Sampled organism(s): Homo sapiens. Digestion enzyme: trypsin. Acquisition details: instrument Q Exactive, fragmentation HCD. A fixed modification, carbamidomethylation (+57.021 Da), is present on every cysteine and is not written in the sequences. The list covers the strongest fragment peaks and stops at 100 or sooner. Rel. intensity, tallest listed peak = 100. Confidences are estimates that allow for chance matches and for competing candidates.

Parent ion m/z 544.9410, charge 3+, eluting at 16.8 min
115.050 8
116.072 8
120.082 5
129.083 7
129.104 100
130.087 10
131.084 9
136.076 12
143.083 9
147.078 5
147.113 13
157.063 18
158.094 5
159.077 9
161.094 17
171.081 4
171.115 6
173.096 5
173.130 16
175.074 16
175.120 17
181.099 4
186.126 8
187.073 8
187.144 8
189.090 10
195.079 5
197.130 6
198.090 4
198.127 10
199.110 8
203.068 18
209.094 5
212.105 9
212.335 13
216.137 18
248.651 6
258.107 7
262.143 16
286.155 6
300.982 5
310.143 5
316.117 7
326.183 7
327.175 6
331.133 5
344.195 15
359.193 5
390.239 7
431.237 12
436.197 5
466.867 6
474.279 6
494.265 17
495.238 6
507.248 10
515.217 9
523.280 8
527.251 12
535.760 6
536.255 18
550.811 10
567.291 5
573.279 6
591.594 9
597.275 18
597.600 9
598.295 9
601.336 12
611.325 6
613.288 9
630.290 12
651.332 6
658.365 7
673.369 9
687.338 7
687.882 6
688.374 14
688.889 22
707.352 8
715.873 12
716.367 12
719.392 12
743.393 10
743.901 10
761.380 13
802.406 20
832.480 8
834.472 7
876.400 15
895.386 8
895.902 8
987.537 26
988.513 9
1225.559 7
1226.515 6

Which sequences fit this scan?
SDDNTIGKEEIQQR, probability 0.99

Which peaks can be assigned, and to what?
158.094 [y1-NH3]; 175.074 [a2]; 175.120 [y1]; 203.068 [b2]; 286.155 [y2-NH3]; 431.237 [y3]; 494.265 [y8++]; 550.811 [y9++]; 601.336 [y10++]; 658.365 [y11++]; 673.369 [y5]; 707.352 [y12-NH3++]; 715.873 [y12++]; 802.406 [y6]; 987.537 [y8]

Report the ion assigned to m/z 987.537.
That's y8 at m/z 987.537, in other words the last 8 residues (GKEEIQQR), charge 1+.

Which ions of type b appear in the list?
b2.

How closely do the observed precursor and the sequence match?
Calculated m/z: 544.9323; error: +16.0 ppm.

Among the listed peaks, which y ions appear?
y1, y3, y5, y6, y8, y9, y10, y11 and y12.